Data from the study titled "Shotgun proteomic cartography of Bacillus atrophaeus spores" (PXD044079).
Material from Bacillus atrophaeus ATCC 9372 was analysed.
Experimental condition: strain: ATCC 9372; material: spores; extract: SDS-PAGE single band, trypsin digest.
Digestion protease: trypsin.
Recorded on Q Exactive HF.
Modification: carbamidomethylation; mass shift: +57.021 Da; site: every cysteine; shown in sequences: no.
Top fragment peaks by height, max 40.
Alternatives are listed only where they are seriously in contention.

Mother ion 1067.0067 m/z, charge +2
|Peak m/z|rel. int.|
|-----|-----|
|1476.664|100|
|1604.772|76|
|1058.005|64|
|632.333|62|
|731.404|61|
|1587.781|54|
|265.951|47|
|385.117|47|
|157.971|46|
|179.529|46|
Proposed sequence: TEAQVQSTGEAGQDVAKEER
ID confidence: 60%
Lower-ranked matches: none of these - 40%
Neutral mass: 2131.999 Da
Annotation: {"y5+": 632.333, "y6+ +V": 731.404, "y14+": 1476.664, "y15+ +Q": 1604.772, "prec-H2O++": 1058.005}